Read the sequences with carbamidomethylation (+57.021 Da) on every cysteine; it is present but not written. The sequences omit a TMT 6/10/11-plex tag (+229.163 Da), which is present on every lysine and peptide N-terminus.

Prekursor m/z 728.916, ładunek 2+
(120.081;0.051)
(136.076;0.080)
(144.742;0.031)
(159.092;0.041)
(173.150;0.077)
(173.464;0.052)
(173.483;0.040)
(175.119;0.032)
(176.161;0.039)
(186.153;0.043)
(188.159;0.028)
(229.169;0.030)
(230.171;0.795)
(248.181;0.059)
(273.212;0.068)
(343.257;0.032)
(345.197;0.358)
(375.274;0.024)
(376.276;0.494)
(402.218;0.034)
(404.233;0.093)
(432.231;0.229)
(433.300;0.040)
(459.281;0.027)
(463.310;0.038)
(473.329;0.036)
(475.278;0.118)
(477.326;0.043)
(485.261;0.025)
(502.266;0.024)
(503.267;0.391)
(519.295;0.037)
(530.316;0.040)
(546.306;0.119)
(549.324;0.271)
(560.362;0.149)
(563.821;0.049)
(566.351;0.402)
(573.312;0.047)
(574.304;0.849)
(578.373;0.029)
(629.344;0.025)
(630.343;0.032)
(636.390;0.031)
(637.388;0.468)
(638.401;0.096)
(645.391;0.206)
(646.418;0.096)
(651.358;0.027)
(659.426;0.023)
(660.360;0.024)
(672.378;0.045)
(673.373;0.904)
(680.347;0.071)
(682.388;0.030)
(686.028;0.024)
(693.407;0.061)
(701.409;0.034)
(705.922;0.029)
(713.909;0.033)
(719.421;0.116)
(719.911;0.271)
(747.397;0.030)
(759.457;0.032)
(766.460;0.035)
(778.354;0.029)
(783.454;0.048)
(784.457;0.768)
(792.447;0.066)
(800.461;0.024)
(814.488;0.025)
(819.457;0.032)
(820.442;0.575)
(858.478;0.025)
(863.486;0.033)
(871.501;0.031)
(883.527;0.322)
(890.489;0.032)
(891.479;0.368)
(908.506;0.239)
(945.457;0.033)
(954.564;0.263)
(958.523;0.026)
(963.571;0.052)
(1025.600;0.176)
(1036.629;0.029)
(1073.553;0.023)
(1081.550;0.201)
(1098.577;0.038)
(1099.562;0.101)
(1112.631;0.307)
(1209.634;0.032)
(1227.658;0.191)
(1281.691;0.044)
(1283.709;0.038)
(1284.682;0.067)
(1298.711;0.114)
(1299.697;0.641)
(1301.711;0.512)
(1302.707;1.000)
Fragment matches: y1 376.276, y2 566.351, y3 637.388, y4 784.457, y5 883.527, y6 954.564, y7 1025.600, y8 1112.631, b1 345.197, b2 432.231, b3 503.267, b4 574.304, b5 673.373, b6 820.442, b7 891.479, b8 1081.550, y2-NH3 549.324, b3-H2O 485.261, a2 404.233, a4 546.306, a6 792.447, a7 863.486, precursor-H2O++ 719.911, immonium F 120.081, immonium W 159.092, whole tag 230.171
Peptide: DSAAVFAW[+3.9949]K
How sure: 0.90
Molecular formula: C62[13C]8H107N13[15N]2O18
Bonds covered: 8 of 8
Protein: Adenosylhomocysteinase (CHLRE_03g204250v5, A8IXE0)
Species: Chlamydomonas reinhardtii
Measured neutral mass: 1455.817 Da
Residues whose order the peaks leave open: none

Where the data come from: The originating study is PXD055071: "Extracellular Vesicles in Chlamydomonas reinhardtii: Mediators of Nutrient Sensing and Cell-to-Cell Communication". Species of origin: Chlamydomonas reinhardtii. Experimental condition: material: extracellular vesicles from culture medium. enzyme=trypsin. Acquisition: HCD on Orbitrap Fusion.